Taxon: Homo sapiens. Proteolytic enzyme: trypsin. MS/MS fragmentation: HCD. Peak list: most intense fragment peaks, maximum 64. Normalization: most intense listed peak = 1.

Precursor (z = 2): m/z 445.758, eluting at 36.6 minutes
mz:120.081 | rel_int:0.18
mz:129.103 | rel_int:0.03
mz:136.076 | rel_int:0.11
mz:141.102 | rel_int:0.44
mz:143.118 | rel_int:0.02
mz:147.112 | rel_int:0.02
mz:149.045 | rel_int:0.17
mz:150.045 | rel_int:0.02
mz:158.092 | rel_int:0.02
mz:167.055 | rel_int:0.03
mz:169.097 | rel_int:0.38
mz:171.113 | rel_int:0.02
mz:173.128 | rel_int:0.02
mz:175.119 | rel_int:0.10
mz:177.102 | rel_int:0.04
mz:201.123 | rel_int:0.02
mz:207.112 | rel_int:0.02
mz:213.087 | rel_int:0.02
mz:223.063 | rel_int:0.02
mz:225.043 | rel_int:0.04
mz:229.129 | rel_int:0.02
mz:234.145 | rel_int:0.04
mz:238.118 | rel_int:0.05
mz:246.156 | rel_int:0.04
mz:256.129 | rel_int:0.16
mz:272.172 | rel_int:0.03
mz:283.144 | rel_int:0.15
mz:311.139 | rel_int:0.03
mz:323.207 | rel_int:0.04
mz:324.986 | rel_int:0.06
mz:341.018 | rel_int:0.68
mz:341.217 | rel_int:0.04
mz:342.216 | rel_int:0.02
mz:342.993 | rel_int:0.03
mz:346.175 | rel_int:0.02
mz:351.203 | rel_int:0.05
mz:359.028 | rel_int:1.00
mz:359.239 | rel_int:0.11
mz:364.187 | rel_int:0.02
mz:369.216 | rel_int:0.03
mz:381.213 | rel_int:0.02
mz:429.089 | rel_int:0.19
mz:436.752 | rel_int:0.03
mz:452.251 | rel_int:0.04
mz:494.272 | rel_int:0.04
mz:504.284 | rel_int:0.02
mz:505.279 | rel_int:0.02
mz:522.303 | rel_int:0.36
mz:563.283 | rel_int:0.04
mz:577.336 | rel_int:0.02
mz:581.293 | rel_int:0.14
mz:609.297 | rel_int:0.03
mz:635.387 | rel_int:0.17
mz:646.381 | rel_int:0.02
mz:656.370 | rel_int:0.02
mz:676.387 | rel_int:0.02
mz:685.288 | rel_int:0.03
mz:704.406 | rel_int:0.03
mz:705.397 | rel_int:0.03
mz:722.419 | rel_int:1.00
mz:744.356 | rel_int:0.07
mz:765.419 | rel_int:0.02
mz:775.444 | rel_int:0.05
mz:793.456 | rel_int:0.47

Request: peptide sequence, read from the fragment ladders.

Precursor: m/z 445.758; charge: 2+; neutral mass: 889.501 Da.

Reading the y ions from the C-terminus, with water plus a proton (19.018) as the start:
y1 175.119: +156.101 = R
y2 246.156: +71.037 = A
y3 359.239: +113.083 = L/I
y4 522.303: +163.064 = Y
y5 635.387: +113.084 = L/I
y6 722.419: +87.032 = S
y7 793.456: +71.037 = A
The gap from the last y ion to the whole peptide (MH+) is 97.05, which corresponds to P

From the N-terminus, the b series, with one proton (1.007) as its origin:
b2 169.097: +168.090 = a gap (could be A + P, in either order)
b3 256.129: +87.032 = S
b4 369.216: +113.087 = L/I

The peptide in the match is PASLYLAR, at 889.502 Da by calculation. These steps cannot tell L from I.

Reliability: 99%
Peak assignments: y6 (722.419) | y7 (793.456) | a2 (141.102) | b2 (169.097) | y4 (522.303) | y5 (635.387) | b3 (256.129) | y3 (359.239) | Y immonium (136.076) | y1 (175.119) | b4-H2O (351.203) | b3-H2O (238.118) | y7-H2O (775.444) | a4 (341.217) | y2 (246.156) | y6-H2O (704.406) | p-H2O++ (436.752) | b4 (369.216) | y6-NH3 (705.397) | int. SL-CO (173.128) | y4-NH3 (505.279) | y3-NH3 (342.216) | int. SLY (364.187) | y2-NH3 (229.129) | int. SL (201.123) | y1-NH3 (158.092) | int. SLY-H2O (346.175)